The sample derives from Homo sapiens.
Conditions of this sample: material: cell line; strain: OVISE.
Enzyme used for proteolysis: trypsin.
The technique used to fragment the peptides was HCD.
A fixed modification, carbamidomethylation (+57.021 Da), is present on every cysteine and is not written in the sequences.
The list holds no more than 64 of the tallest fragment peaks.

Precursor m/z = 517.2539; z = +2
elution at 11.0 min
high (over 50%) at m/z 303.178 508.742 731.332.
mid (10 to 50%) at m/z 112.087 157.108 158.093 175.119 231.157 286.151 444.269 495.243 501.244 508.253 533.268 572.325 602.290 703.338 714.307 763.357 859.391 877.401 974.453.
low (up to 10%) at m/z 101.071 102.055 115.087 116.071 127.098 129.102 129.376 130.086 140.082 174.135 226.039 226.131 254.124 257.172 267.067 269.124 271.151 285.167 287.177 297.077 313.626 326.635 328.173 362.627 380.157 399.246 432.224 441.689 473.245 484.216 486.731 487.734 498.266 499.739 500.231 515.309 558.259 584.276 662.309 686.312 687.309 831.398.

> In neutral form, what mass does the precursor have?
By the relation M = (m/z − 1.00728) × 2, M is 1032.493 Da.

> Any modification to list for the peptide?
No, there is none to report.

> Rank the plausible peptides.
RNTETEQR
Probability: 0.99

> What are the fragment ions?
175.119 y1+; 303.178 y2+; 432.224 y3+; 533.268 y4+; 662.309 y5+; 763.357 y6+; 877.401 y7+; 271.151 b2+; 501.244 b4+; 602.290 b5+; 731.332 b6+; 859.391 b7+; 157.108 y1-H2O+; 158.093 y1-NH3+; 285.167 y2-H2O+; 286.151 y2-NH3+; 254.124 b2-NH3+; 484.216 b4-NH3+; 584.276 b5-H2O+; 714.307 b6-NH3+; 473.245 a4+; 703.338 a6+; 831.398 a7+; 508.253 prec-H2O++; 508.742 prec-NH3++; 101.071 imm Q; 102.055 imm E; 112.087 imm R-NH3

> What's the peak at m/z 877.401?
m/z 877.401 is identified as y7+, representing the last 7 residues (NTETEQR), charge 1+.

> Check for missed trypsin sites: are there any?
The sequence shows 1: after R1.

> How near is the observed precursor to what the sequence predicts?
A theoretical m/z of 517.2547 puts the error at -1.5 ppm.